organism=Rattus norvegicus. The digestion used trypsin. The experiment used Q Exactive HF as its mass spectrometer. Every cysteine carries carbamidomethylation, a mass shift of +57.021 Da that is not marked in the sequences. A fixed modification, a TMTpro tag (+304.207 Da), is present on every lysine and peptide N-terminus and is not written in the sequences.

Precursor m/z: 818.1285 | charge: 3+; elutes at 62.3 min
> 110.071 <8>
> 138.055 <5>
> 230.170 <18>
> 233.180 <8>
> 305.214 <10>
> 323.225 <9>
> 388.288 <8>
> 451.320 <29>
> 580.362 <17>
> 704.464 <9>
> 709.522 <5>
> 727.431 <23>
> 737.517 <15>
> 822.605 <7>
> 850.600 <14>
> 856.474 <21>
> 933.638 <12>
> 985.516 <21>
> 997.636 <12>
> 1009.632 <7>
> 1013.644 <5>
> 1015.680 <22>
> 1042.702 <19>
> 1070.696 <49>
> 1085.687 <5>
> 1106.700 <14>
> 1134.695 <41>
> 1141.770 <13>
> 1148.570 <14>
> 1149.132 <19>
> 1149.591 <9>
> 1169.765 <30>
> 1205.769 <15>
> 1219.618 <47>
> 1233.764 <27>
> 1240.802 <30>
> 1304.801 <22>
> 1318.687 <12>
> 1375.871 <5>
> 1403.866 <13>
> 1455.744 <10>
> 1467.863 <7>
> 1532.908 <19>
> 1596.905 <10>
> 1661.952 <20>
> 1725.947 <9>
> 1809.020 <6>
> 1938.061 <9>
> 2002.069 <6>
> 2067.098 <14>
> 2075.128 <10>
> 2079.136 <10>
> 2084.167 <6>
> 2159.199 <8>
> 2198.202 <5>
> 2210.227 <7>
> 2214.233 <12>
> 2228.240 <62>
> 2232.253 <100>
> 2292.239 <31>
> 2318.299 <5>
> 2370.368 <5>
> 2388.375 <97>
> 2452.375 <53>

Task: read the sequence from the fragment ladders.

The precursor at m/z 818.1285 with charge 3+ has a neutral mass of 2451.364 Da.

The y ladder begins at 19.018 (water plus a proton) and is read from the C-terminus:
y1 451.320: +432.302 = K(+304.21)
y2 580.362: +129.042 = E
y3 727.431: +147.069 = F
y4 856.474: +129.043 = E
y5 985.516: +129.042 = E
y6 1148.570: +163.054 = Y
y7 1219.618: +71.048 = A
y8 1318.687: +99.069 = V
y9 1455.744: +137.057 = H
MH+ - last y ion: 996.63 = unidentified residues

Reading from the N-terminal end, the b series starts at a proton (1.007):
b1 737.517: +736.510 = K(+304.21) with the terminal +304.21
b2 850.600: +113.083 = L/I
b3 997.636: +147.036 = M(+15.99)
b4 1134.695: +137.059 = H
b5 1233.764: +99.069 = V
b6 1304.801: +71.037 = A
b7 1467.863: +163.062 = Y
b8 1596.905: +129.042 = E
b9 1725.947: +129.042 = E
b11 2002.069: +276.122 = maybe E + F; order not shown
Step from the last b ion to MH+ less water: 432.29 = K(+304.21)

KLM[Oxidation]HVAYEEFEK is the matched peptide, and its calculated mass is 2451.365 Da. The ladders do not distinguish L from I.

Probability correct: 99%
Peaks accounted for: 110.071 = immonium H, 305.214 = whole tag, 451.320 = y1, 580.362 = y2, 709.522 = a1, 727.431 = y3, 737.517 = b1, 822.605 = a2, 850.600 = b2, 856.474 = y4, 933.638 = b3-CH4SO, 985.516 = y5, 997.636 = b3, 1070.696 = b4-CH4SO, 1106.700 = a4, 1134.695 = b4, 1148.570 = y6, 1169.765 = b5-CH4SO, 1205.769 = a5, 1219.618 = y7, 1233.764 = b5, 1240.802 = b6-CH4SO, 1304.801 = b6, 1318.687 = y8, 1403.866 = b7-CH4SO, 1455.744 = y9, 1467.863 = b7, 1532.908 = b8-CH4SO, 1596.905 = b8, 1661.952 = b9-CH4SO, 1725.947 = b9, 1809.020 = b10-CH4SO, 1938.061 = b11-CH4SO, 2002.069 = b11, 2452.375 = precursor